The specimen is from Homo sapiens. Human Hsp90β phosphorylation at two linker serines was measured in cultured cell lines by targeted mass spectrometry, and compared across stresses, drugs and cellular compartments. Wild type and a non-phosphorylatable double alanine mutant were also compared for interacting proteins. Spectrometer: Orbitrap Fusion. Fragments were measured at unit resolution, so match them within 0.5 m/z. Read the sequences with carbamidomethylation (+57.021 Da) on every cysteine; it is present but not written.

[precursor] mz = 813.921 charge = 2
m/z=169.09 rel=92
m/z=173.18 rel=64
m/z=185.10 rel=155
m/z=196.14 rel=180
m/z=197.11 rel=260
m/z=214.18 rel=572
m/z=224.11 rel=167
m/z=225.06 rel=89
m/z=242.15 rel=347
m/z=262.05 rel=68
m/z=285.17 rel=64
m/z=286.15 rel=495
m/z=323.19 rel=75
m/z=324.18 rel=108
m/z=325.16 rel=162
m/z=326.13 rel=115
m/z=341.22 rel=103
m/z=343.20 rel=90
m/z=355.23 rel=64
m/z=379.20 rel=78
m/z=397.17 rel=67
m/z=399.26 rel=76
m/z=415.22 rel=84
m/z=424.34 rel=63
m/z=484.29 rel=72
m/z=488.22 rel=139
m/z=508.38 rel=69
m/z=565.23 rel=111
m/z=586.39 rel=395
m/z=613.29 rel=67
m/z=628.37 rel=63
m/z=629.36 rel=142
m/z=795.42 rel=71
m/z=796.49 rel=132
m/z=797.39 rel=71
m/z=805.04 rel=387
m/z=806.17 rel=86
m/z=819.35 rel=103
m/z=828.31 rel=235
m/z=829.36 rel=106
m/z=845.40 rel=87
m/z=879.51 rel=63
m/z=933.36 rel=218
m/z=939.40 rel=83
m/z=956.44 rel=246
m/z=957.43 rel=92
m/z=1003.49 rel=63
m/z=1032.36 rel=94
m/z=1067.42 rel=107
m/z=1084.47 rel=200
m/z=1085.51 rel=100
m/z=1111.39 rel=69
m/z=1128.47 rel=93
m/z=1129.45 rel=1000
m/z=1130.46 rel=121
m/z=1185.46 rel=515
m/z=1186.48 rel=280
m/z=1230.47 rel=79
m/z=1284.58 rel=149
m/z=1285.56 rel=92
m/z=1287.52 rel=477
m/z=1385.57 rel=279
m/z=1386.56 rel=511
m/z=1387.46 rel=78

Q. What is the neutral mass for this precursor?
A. Subtract 1.00728 from the m/z and multiply the result by 2: 1625.827 Da.

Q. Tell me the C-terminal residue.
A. It is arginine (R).

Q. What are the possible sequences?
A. QLTVTQQSQEEVAR[+10.0083]
How sure: 99%
Other candidates: none

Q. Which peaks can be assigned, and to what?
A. 185.10 y1, 214.18 a2, 224.11 b2-18, 242.15 b2, 325.16 b3-18, 343.20 b3, 355.23 y3, 424.34 b4-18, 484.29 y4, 613.29 y5, 805.04 parent-18^2, 828.31 y7, 829.36 y7 isotope, 939.40 y8-17, 956.44 y8, 957.43 y8 isotope, 1067.42 y9-17, 1084.47 y9, 1085.51 y9 isotope, 1185.46 y10, 1186.48 y10 isotope, 1284.58 y11, 1285.56 y11 isotope, 1385.57 y12

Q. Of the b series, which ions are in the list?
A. b2 and b3.

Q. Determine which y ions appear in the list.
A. y1, y3, y4, y5, y7, y8, y9, y10, y11 and y12.